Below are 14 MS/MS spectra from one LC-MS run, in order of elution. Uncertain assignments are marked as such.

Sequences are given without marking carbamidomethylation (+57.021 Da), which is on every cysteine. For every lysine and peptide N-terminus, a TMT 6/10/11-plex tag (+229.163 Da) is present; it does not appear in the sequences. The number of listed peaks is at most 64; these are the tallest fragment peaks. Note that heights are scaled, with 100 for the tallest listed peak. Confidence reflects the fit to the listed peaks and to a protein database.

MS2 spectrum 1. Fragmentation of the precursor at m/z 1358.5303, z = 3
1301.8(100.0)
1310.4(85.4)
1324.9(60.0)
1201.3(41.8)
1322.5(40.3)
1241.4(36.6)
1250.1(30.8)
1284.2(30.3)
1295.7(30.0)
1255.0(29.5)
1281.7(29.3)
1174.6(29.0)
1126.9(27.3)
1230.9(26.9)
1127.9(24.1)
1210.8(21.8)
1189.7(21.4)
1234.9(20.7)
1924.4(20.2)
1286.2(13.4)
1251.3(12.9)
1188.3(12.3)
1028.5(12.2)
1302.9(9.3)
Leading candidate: none found

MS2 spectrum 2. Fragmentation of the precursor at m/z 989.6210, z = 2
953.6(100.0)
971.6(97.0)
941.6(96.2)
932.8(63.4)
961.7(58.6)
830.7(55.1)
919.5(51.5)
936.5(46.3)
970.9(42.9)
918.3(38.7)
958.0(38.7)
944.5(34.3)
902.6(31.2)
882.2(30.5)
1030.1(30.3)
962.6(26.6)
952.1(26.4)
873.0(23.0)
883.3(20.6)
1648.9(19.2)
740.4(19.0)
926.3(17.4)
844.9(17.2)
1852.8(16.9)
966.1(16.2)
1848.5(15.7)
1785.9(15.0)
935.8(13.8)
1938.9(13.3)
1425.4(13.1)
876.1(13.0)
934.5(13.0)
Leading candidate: no peptide assigned

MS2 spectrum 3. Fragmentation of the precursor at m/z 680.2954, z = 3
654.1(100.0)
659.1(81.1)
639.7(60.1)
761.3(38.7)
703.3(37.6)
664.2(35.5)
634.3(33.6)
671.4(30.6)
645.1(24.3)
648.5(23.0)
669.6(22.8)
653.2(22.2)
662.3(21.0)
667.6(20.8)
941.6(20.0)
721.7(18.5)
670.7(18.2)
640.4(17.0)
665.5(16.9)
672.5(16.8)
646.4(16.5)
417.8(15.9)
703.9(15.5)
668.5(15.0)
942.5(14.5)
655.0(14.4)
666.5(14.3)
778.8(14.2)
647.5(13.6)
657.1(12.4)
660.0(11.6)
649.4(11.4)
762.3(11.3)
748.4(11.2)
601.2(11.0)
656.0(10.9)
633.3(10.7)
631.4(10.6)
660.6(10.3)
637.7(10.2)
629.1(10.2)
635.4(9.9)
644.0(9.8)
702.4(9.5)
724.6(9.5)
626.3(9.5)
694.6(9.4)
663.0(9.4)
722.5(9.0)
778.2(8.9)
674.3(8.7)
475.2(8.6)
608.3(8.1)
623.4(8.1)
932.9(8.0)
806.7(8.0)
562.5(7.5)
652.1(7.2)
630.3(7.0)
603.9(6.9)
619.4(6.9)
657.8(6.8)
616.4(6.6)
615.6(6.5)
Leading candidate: unidentified

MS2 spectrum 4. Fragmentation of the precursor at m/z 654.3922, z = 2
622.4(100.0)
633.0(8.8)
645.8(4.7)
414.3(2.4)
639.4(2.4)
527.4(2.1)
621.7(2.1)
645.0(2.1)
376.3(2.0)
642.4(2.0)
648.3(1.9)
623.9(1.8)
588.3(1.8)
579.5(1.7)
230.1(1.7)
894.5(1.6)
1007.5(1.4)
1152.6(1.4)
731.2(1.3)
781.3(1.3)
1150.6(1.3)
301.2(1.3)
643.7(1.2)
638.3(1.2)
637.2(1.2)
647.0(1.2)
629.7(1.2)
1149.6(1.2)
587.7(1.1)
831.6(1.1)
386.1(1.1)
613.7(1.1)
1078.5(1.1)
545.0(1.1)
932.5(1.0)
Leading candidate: ALIEM[Oxidation]EK - 65% or something else - 35%
Annotation: 376.3 [y1]; 414.3 [b2]; 527.4 [b3]; 639.4 [b4-NH3]; 932.5 [b6]

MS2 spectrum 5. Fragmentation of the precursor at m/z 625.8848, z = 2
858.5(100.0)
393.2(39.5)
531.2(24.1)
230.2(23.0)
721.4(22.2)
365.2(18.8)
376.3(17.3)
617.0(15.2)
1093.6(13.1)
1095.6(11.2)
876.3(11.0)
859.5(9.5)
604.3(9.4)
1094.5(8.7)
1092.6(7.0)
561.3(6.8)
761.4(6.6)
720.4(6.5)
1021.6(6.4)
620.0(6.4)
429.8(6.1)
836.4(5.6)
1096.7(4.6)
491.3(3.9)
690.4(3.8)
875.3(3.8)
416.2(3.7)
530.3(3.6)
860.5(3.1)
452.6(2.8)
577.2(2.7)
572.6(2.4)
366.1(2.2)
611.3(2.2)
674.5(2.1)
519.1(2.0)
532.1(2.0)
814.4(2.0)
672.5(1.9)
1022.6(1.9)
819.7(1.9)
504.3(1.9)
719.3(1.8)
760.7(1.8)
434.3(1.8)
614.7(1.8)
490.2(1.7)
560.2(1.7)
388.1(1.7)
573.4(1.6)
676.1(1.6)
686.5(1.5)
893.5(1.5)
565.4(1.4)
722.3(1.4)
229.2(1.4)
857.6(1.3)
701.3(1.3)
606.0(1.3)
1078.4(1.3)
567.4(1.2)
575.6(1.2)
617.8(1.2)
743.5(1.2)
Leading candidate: YPSLGQK - 85% or something else - 15%
Annotation: 365.2 [a1]; 376.3 [y1]; 393.2 [b1]; 429.8 [y6^2]; 504.3 [y2]; 561.3 [y3]; 577.2 [b3]; 617.0 [p-H2O^2]; 674.5 [y4]; 690.4 [b4]; 761.4 [y5]; 858.5 [y6]; 859.5 [y6 M+1]

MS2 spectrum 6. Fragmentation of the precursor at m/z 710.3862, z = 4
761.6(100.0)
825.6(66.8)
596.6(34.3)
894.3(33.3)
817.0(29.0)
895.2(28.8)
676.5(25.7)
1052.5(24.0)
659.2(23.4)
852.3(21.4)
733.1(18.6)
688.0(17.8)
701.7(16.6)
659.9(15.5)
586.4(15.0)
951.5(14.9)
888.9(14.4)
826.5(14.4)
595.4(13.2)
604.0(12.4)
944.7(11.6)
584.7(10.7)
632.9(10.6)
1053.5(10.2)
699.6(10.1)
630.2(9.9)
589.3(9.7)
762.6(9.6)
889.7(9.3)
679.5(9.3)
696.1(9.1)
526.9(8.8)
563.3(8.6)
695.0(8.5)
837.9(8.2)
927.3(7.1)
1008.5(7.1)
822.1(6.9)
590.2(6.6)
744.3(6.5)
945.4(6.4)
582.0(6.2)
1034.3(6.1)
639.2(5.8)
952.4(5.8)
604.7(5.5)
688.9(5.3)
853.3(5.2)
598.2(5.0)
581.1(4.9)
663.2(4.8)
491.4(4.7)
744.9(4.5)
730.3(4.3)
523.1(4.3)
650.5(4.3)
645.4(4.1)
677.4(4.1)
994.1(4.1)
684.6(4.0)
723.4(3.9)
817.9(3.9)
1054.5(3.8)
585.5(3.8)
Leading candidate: VYACEVTHQGLSSPVTKSFNR - 99%
Annotation: 523.1 [y4]; 563.3 [b3]; 589.3 [y8^2]; 595.4 [b8^2]; 596.6 [y14^3]; 630.2 [y15^3]; 632.9 [y9^2]; 659.2 [b9^2]; 676.5 [y10^2]; 688.0 [b10^2]; 723.4 [b4]; 733.1 [y11^2]; 761.6 [y12^2]; 825.6 [y13^2]; 852.3 [b5]; 853.3 [b5 M+1]; 894.3 [y14^2]; 944.7 [y15^2]; 951.5 [b6]; 952.4 [b6 M+1]; 994.1 [y16^2]; 1052.5 [b7]; 1053.5 [b7 M+1]

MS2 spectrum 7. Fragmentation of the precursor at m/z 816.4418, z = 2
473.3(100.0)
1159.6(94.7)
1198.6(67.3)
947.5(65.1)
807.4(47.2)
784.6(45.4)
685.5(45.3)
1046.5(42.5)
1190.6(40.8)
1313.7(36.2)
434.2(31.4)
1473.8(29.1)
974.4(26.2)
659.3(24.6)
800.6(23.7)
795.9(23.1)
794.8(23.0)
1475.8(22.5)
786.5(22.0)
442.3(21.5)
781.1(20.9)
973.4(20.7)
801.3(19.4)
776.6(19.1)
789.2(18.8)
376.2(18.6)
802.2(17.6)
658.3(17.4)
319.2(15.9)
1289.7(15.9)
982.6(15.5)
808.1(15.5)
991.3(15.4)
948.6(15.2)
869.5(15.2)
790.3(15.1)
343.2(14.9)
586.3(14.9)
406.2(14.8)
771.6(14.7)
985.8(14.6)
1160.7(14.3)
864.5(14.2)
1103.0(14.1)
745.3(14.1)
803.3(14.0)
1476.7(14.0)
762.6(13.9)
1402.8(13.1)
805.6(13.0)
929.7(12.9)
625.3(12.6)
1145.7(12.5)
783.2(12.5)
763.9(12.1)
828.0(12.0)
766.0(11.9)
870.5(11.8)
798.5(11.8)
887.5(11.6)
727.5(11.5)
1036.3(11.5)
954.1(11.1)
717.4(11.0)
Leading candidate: GFPQPILSEDGSR - 50% or something else - 50%
Annotation: 319.2 [y3]; 406.2 [a2]; 434.2 [b2 or y4]; 659.3 [b4]; 745.3 [y7-H2O]; 807.4 [p-H2O^2]; 869.5 [b6]; 973.4 [y9]; 982.6 [b7]; 1198.6 [y11]; 1313.7 [b10]

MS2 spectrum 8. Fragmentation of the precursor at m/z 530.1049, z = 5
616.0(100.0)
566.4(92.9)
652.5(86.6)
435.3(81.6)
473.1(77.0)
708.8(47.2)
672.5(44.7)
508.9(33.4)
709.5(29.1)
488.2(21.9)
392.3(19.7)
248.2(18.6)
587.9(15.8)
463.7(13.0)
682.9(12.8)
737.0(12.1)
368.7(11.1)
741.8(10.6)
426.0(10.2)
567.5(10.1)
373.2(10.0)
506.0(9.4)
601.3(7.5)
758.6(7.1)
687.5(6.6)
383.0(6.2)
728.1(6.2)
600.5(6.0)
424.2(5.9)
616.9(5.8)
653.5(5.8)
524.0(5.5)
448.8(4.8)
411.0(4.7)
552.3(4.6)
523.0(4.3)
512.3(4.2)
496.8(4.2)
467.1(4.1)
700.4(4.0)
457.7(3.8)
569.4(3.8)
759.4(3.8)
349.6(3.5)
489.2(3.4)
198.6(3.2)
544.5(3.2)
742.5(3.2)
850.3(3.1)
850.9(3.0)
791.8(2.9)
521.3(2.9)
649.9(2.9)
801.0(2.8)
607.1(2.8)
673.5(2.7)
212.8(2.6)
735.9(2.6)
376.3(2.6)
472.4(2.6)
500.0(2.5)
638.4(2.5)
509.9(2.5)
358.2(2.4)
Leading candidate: no reliable match

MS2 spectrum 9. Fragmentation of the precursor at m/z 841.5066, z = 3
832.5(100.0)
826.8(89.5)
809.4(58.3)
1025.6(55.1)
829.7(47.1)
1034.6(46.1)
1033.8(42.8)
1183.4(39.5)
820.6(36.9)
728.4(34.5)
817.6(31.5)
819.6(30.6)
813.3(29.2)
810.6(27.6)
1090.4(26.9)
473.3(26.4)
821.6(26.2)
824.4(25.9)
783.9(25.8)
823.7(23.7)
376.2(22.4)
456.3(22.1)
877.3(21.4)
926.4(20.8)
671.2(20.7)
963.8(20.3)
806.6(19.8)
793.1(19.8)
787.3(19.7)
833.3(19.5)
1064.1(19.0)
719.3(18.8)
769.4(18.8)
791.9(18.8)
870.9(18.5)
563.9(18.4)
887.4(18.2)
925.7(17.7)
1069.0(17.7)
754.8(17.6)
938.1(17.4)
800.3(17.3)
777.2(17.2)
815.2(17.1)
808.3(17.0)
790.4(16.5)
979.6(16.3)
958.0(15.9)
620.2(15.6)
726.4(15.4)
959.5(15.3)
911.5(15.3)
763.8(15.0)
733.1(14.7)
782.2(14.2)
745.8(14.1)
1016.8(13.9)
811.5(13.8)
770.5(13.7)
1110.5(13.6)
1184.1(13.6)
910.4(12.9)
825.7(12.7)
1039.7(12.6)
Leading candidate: IIPSEKPSSTLQYFPK - 80% or something else - 20%
Annotation: 376.2 [y1]; 473.3 [y2]; 620.2 [y3]; 769.4 [b5]; 806.6 [b11^2]; 870.9 [b12^2]; 911.5 [y5]; 1025.6 [b14^2]; 1034.6 [y14^2]; 1090.4 [y15^2]

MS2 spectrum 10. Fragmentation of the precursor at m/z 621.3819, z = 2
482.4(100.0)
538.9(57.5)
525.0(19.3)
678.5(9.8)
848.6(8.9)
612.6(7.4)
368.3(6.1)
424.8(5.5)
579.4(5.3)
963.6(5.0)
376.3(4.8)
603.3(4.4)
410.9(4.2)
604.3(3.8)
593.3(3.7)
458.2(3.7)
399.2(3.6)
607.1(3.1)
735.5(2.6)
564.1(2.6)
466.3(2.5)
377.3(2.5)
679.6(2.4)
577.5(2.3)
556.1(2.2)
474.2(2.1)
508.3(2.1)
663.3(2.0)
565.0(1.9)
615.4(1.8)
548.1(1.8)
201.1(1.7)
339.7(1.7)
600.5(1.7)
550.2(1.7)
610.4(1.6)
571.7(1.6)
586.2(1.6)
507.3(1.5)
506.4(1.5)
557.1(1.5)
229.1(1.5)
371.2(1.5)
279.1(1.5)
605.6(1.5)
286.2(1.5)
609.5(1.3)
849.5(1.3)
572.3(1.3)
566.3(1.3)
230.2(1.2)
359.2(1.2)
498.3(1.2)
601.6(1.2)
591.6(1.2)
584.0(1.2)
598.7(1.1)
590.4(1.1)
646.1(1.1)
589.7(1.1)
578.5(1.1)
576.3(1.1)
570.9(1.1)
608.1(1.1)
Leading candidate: none found

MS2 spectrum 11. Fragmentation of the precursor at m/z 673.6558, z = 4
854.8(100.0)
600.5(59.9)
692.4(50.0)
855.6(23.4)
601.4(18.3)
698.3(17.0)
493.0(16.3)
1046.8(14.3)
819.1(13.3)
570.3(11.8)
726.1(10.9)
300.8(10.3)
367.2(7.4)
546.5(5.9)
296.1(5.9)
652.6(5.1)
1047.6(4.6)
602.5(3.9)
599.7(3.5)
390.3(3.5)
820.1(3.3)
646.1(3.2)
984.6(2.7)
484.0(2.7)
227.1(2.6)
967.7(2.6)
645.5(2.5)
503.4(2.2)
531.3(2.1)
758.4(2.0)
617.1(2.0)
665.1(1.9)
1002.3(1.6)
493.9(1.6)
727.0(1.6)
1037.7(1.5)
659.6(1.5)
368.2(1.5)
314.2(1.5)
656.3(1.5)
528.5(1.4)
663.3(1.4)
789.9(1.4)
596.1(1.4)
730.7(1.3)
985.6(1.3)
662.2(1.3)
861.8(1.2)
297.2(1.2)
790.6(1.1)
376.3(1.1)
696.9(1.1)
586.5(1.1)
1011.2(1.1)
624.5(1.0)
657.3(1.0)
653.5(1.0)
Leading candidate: no peptide assigned

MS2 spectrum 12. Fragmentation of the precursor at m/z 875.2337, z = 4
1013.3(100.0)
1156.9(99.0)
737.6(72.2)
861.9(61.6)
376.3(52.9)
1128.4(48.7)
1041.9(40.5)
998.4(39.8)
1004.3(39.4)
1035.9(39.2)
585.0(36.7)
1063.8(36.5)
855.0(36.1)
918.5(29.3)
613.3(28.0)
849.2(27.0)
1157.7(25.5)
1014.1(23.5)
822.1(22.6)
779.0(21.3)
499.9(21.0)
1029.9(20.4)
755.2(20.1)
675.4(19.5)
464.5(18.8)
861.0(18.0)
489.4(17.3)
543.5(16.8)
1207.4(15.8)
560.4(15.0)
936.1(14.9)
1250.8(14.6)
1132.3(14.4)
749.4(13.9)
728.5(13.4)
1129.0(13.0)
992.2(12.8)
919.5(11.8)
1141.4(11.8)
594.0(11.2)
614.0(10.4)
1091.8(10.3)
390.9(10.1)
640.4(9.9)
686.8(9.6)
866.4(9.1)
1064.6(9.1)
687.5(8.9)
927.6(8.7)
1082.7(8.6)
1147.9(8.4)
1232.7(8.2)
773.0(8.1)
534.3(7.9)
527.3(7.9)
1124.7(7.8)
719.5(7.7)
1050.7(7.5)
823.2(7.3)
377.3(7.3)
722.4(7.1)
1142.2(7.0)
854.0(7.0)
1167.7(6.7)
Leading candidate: TPVLSAEASTGETPNLGEVVVAEVGWDALK - 99%
Annotation: 376.3 [y1]; 377.3 [y1 M+1]; 489.4 [y2]; 527.3 [b3]; 543.5 [b9^2 or y3-NH3]; 560.4 [y3]; 640.4 [b4]; 675.4 [y4]; 737.6 [b13^2]; 918.5 [y6]; 919.5 [y6 M+1]; 927.6 [b7]; 1013.3 [y17^2]; 1041.9 [b19^2]; 1063.8 [y18^2]; 1082.7 [b20-H2O^2]; 1091.8 [b20^2]; 1128.4 [y19^2]; 1132.3 [b21-H2O^2]; 1141.4 [b21^2]; 1156.9 [y20^2]; 1167.7 [b22-H2O^2]; 1207.4 [y21^2]; 1250.8 [y22^2]

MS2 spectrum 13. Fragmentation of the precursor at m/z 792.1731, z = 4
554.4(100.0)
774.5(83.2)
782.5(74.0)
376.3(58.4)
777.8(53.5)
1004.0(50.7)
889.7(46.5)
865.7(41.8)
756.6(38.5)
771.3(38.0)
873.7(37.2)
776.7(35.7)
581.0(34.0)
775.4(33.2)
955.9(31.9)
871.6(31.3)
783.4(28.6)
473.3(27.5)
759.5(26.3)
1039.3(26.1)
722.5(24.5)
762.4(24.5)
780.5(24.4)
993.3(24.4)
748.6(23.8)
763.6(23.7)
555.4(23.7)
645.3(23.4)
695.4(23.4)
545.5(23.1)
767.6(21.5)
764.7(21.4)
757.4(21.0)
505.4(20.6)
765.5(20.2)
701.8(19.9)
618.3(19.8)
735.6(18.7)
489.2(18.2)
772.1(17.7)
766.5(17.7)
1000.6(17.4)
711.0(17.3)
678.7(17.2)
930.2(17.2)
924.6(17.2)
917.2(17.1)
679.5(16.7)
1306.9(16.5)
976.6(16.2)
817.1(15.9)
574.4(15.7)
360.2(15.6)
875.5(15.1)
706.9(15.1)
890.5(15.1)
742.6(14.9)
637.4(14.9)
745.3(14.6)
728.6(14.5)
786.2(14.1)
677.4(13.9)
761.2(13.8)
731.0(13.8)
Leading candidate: NPLPPIDLADIEDLSEDTLTEATLQGR - 99%
Annotation: 360.2 [y3]; 473.3 [y4]; 545.5 [y10^2 or b8^2]; 554.4 [b3]; 555.4 [b3 M+1]; 574.4 [y5]; 645.3 [y6]; 711.0 [y13^2]; 748.6 [b5]; 767.6 [y14^2]; 774.5 [y7]; 775.4 [y7 M+1]; 817.1 [b13^2]; 873.7 [b14^2]; 875.5 [y8]; 889.7 [y16^2]; 917.2 [b15^2]; 976.6 [b7]; 1004.0 [y18^2]; 1039.3 [y19^2 or b17^2]; 1306.9 [y24^2]

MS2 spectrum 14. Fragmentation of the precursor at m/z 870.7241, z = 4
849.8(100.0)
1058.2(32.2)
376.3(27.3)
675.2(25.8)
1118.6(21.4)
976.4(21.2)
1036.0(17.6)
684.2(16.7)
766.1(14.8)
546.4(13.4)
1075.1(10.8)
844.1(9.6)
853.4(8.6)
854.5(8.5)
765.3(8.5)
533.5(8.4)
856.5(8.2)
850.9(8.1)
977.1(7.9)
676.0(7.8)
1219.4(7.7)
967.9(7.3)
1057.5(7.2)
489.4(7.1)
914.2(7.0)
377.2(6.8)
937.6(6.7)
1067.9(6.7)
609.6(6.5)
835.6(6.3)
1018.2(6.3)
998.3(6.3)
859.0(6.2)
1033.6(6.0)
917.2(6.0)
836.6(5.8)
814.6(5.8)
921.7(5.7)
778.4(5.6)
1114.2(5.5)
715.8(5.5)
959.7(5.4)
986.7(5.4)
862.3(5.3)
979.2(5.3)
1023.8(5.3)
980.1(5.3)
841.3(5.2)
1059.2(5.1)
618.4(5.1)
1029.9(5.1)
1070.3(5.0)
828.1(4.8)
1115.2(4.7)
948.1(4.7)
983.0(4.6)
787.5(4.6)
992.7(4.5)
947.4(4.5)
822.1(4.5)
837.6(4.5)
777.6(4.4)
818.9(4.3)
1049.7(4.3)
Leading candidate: YIYGPIESTIYPISGSSLDWAYDLGIK - 90%
Annotation: 376.3 [y1]; 377.2 [y1 M+1]; 489.4 [y2]; 533.5 [b7^2]; 546.4 [y3]; 765.3 [b11^2]; 937.6 [y6]; 976.4 [y16^2]; 1057.5 [y17^2]; 1114.2 [y18^2]

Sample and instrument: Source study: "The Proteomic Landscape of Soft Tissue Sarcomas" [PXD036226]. Taxon: Homo sapiens. FFPE deparaffinisation, heat lysis, FASP trypsin digestion, TMT 11-plex labelling with pooled reference (131C), high-pH reversed-phase fractionation into 10 fractions, nanoLC on C18 50 cm, Orbitrap Fusion Lumos SPS-MS3. The digest was prepared with trypsin. Acquired on Orbitrap Fusion Lumos with CID. Expect fragment mass errors of up to 0.5 m/z.